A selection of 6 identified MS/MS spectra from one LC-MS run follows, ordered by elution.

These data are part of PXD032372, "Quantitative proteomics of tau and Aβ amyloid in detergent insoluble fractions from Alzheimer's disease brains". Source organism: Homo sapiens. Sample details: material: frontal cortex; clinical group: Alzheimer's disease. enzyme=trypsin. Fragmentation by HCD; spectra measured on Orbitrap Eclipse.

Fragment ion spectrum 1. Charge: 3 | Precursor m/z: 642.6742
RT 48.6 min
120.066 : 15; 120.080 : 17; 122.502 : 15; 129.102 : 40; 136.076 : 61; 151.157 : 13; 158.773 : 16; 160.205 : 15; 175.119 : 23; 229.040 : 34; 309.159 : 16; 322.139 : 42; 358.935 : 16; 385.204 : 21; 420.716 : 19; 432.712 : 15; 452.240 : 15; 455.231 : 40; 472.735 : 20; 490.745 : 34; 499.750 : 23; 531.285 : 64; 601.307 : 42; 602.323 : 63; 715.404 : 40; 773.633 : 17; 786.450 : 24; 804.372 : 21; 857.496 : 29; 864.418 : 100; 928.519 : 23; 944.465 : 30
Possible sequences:
- RSGASAAPAASAAAALAPSATR 0.90
Matched peaks: 531.285 = y5, 602.323 = y6, 601.307 = b7, 715.404 = y7, 455.231 = b11-H2O^2+, 490.745 = b12-H2O^2+, 857.496 = y9, 786.450 = y8, 175.119 = y1, 499.750 = b12^2+, 928.519 = y10, 385.204 = b9^2+, 420.716 = b10^2+

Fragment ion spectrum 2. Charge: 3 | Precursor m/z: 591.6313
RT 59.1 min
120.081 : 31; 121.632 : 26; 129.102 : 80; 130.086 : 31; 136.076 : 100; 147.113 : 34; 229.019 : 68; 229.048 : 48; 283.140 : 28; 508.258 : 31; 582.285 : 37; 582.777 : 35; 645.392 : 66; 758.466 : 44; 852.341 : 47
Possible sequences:
- LHQEDNDYINASLIK 0.90
Matched peaks: 136.076 = imm(Y), 129.102 = y1-H2O, 645.392 = y6, 852.341 = b7, 758.466 = y7, 147.113 = y1, 508.258 = b4, 130.086 = y1-NH3

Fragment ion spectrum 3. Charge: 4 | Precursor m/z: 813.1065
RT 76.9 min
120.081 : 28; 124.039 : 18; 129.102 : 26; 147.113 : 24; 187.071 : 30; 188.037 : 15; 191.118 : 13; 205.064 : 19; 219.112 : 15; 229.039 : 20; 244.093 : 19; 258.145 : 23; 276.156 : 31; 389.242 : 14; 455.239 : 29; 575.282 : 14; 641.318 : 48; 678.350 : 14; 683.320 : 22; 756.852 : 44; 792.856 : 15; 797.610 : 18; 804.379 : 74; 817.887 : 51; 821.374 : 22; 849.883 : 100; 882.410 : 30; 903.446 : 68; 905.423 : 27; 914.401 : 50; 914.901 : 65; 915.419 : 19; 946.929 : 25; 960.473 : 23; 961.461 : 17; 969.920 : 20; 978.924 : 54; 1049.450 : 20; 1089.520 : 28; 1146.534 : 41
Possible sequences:
- AFVHWYVGEGM(+15.99)EEGEFSEAREDM(+15.99)AALEK 0.99
Matched peaks: 849.883 = y15^2+, 804.379 = b6, 903.446 = b7, 914.901 = y16^2+ M+1, 978.924 = y17^2+, 817.887 = y15-CH4SO^2+, 914.401 = y16^2+, 641.318 = b5, 756.852 = y13^2+, 1146.534 = b10, 276.156 = y2, 882.410 = y16-CH4SO^2+, 187.071 = internal-GE, 455.239 = b4, 120.081 = imm(F), 1089.520 = b9, 129.102 = y1-H2O, 946.929 = y17-CH4SO^2+, 147.113 = y1, 258.145 = y2-H2O, 960.473 = b8, 683.320 = y12^2+, 821.374 = y14^2+, 969.920 = y17-H2O^2+, 205.064 = internal-GM(+15.99), 244.093 = internal-GEG, 219.112 = b2, 389.242 = y3, 678.350 = y6, 575.282 = y10^2+, 191.118 = a2

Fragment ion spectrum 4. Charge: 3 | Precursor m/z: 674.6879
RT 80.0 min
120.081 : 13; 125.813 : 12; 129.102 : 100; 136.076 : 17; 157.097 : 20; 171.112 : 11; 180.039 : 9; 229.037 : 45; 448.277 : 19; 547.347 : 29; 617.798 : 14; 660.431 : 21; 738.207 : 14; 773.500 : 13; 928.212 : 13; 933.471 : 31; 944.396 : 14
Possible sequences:
- GVGYSAHFVGNC(+57.02)LIVTSLK 0.90
Matched peaks: 129.102 = a2, 933.471 = y17^2+, 547.347 = y5, 660.431 = y6, 157.097 = b2, 448.277 = y4, 136.076 = imm(Y), 773.500 = y7, 120.081 = imm(F)

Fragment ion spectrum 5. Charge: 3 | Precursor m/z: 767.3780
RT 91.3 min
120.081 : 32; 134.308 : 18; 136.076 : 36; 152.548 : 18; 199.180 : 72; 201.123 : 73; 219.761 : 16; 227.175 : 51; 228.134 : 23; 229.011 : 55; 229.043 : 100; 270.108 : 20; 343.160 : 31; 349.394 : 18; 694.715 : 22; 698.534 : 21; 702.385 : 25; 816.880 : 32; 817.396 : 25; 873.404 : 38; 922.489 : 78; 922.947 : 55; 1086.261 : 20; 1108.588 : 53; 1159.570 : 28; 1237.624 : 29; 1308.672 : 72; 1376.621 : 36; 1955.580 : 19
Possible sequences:
- DLGGIVLANAC(+57.02)GPC(+57.02)IGQWDRK 0.90
Matched peaks: 201.123 = a2, 922.947 = y16^2+, 873.404 = y15^2+, 1376.621 = y11, 816.880 = y14^2+, 343.160 = b4, 1159.570 = y9, 228.134 = internal-LGG
Probable second peptide in the scan: LLAESVTEVEIFGK, 2+, precursor 767.92. Ions: 227.175 = b2, 922.489 = y8, 1108.588 = y10, 1237.624 = y11, 1308.672 = y12

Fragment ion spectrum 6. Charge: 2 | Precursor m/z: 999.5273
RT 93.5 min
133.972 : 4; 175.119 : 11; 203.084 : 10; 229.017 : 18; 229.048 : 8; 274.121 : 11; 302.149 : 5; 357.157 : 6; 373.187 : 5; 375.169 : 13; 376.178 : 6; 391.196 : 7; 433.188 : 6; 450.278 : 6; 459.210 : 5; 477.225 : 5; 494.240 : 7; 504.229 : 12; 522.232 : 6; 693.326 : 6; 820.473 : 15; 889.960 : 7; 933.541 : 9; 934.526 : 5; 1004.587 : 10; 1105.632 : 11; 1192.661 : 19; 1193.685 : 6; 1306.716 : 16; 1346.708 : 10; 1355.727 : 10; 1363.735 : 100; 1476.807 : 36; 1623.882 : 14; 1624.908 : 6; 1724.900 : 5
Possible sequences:
- MAATFIGNSTAIQELFKR 0.99
Matched peaks: 1363.735 = y12, 1476.807 = y13, 1192.661 = y10, 1306.716 = y11, 820.473 = y6, 1623.882 = y14, 375.169 = b4, 504.229 = b5-H2O, 1105.632 = y9, 175.119 = y1, 274.121 = b3, 203.084 = b2, 1346.708 = y12-NH3, 1004.587 = y8, 933.541 = y7, 391.196 = internal-AATF, 494.240 = a5, 889.960 = y16-NH3^2+, 522.232 = b5, 357.157 = b4-H2O, 450.278 = y3, 1724.900 = y15